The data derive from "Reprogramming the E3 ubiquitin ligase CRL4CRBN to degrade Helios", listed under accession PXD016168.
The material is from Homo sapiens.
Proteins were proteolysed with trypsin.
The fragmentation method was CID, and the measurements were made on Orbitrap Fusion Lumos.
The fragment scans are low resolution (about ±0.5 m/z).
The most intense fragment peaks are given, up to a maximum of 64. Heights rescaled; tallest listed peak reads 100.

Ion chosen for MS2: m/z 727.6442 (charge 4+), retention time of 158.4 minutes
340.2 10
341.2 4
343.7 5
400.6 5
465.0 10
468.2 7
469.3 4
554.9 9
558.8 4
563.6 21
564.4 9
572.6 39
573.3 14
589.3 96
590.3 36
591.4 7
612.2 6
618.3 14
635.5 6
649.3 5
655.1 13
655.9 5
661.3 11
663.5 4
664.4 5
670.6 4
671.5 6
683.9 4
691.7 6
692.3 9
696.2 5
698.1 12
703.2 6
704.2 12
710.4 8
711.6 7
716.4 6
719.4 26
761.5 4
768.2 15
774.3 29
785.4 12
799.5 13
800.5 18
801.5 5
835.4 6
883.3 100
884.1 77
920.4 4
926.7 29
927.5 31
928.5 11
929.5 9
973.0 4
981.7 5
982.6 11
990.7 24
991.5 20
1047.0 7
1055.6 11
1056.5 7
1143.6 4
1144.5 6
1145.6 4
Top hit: [TMT6plex]-FLVPLEQSPVLEQSTLQHNNQTR (0.90)
Molecular formula: C125[13C]4H208N35[15N]O40 | Calculated monoisotopic mass: 2906.5453 Da | Source protein: DNA-(apurinic or apyrimidinic site) endonuclease 2 (APEX2, Q9UBZ4) | Location: 342-364 | Measured neutral mass: 2906.548 Da
Fragment assignments:
y15(2+) 883.3
b3 589.3
b8(2+) 572.6
b3 M+1 590.3
y16(2+) 926.7
y12-H2O(2+) 719.4
y17(2+) 990.7
y16(3+) 618.3
b5 799.5
b6(2+) 465.0
b8 1143.6